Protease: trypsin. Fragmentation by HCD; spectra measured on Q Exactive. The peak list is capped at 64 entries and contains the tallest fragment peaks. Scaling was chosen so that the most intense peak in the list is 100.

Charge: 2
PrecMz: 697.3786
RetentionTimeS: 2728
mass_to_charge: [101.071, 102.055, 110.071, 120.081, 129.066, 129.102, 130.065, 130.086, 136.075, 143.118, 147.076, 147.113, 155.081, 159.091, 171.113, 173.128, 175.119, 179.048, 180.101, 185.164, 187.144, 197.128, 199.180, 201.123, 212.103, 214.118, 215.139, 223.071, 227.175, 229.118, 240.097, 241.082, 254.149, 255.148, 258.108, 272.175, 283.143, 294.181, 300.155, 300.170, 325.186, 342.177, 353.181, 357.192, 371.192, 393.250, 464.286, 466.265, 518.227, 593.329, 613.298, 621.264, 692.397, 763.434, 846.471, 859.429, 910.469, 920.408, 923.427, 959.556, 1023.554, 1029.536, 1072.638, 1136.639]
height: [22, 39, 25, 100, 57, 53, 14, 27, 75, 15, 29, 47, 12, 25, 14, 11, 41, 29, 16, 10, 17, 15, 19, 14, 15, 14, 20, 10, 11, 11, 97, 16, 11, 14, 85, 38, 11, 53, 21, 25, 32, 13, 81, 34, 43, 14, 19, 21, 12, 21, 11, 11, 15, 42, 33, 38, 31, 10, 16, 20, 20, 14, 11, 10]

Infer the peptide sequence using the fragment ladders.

Charge 2+ and m/z 697.3786 put the neutral mass of the precursor at 1392.743 Da.

y ions read from the C-terminal end; the starting point is water plus a proton (19.018):
y1 147.113: +128.095 = K
y2 294.181: +147.068 = F
y3 393.250: +99.069 = V
y4 464.286: +71.036 = A
y5 593.329: +129.043 = E
y6 692.397: +99.068 = V
y7 763.434: +71.037 = A
y8 910.469: +147.035 = M(+15.99)
y9 1023.554: +113.085 = L/I
y10 1136.639: +113.085 = L/I
Last y -> MH+ (whole peptide): 257.11 = a gap that may be A + W, or E + Q (this step gives no order)

b ions, from the N-terminus, starting at a proton (1.007):
b2 258.108: +257.101 = a gap that may be A + W, or C(+57.02) + P, or E + Q (this step gives no order)
b3 371.192: +113.084 = L/I

That gives <gap 257.101>LLM[+15.9949]AVEAVFK; these steps do not settle the rest. Read L as L or I.

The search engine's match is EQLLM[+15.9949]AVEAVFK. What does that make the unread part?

The gap of 257.101 is EQ, calculated 257.101.
Its calculated mass is 1392.732 Da, and the precursor gives 1392.743.

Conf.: very likely, 90%
Fragment matches:
ion	m/z
Q immonium	101.07
a1	102.06
F immonium	120.08
y1-H2O	129.10
y1-NH3	130.09
int. AV-CO	143.12
y1	147.11
int. AV	171.11
int. LL-CO	199.18
int. VE-CO	201.12
int. LL	227.18
int. VE	229.12
b2-H2O	240.10
b2-NH3	241.08
b2	258.11
y2	294.18
int. AVE	300.16
b3-H2O	353.18
b3	371.19
y3	393.25
y4	464.29
b4-H2O	466.27
y5	593.33
b5-H2O	613.30
y6	692.40
y7	763.43
y8-CH4SO	846.47
y8	910.47
y9-CH4SO	959.56
y9	1023.55
y10-CH4SO	1072.64
y10	1136.64